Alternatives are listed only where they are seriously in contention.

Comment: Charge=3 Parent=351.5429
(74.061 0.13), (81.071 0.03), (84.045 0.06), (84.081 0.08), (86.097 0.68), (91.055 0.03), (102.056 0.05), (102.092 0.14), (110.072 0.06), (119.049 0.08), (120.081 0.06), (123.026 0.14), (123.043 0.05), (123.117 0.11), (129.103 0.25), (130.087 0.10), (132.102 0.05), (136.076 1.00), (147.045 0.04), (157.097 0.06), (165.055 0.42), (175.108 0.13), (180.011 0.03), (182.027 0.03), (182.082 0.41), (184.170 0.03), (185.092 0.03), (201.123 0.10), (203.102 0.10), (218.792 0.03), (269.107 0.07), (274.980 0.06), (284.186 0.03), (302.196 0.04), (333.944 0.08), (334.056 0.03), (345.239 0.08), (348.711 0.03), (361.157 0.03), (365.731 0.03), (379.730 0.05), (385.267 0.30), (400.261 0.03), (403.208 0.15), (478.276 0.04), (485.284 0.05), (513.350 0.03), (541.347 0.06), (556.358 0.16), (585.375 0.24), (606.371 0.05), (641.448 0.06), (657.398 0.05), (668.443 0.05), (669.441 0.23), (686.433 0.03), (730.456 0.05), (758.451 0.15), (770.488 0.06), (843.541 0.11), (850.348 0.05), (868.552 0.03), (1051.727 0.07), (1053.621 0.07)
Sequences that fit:
1. TTKSRLALY	fairly high, 90%
Modified residues: none; Elemental formula: C47H81N13O14; Intensity explained: 40%; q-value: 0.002; Organism: Homo sapiens
Identified fragments:
* 136.076 = immonium Y
* 86.097 = immonium L/I
* 182.082 = y1
* 758.451 = b7
* 175.108 = a2
* 74.061 = a1
* 203.102 = b2
* 84.081 = immonium K-NH3
* 157.097 = b3-H2O^2
* 730.456 = a7
* 379.730 = b7^2
* 185.092 = b2-H2O

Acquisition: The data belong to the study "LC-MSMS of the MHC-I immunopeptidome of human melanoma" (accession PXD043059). The sample comes from Homo sapiens. Sample details: extract: MHC class I immunoprecipitated peptides. Digestion protocol: none (no protease). Data were collected on orbitrap.